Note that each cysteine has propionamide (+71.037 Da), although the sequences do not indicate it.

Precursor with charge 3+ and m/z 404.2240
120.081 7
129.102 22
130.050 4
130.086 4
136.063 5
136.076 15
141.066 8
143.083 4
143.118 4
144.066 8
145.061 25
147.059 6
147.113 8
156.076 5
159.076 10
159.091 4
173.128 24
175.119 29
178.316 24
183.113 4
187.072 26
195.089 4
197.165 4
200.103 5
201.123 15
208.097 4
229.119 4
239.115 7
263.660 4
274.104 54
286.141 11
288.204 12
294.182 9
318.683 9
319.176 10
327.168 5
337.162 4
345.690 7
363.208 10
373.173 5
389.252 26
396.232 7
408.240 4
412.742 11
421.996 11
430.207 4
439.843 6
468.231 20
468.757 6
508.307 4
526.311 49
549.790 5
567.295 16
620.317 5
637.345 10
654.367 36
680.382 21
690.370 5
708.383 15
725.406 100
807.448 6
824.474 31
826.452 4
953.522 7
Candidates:
  LSGEVAQHTLR, probability 99%
Chemical formula: C51H87N17O17; Calculated monoisotopic mass: 1209.6466 Da; Backbone bonds with an ion: 9 of 10; Order taken from the database: L1-S2
Peak annotations:
120.081 7 ?
129.102 22 ?
130.050 4 ?
130.086 4 ?
136.063 5 ?
136.076 15 ?
141.066 8 ?
143.083 4 ?
143.118 4 ?
144.066 8 ?
145.061 25 internal-SG
147.059 6 ?
147.113 8 ?
156.076 5 ?
159.076 10 internal-GE-CO
159.091 4 ?
173.128 24 a2+
175.119 29 y1+
178.316 24 ?
183.113 4 b2-H2O+
187.072 26 internal-GE
195.089 4 ?
197.165 4 ?
200.103 5 internal-AQ
201.123 15 b2+
208.097 4 ?
229.119 4 internal-EV
239.115 7 internal-HT
263.660 4 y4++
274.104 54 internal-SGE
286.141 11 internal-GEV
288.204 12 y2+
294.182 9 ?
318.683 9 y5-H2O++
319.176 10 y5-NH3++
327.168 5 ?
337.162 4 internal-AQH
345.690 7 ?
363.208 10 y6++
373.173 5 internal-SGEV
389.252 26 y3+
396.232 7 ?
408.240 4 ?
412.742 11 y7++
421.996 11 ?
430.207 4 ?
439.843 6 ?
468.231 20 ?
468.757 6 ?
508.307 4 ?
526.311 49 y4+
549.790 5 ?
567.295 16 ?
620.317 5 ?
637.345 10 y5-NH3+
654.367 36 y5+
680.382 21 ?
690.370 5 ?
708.383 15 y6-NH3+
725.406 100 y6+
807.448 6 y7-NH3+
824.474 31 y7+
826.452 4 ?
953.522 7 y8+

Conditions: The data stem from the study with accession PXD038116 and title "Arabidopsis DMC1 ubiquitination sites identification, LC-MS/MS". Sample conditions: organism: Arabidopsis thaliana; material: recombinant DMC1 protein purified from Escherichia coli; treatment: in vitro ubiquitination assay. Protease for the digest: trypsin. The instrument in this experiment was Orbitrap Fusion Lumos.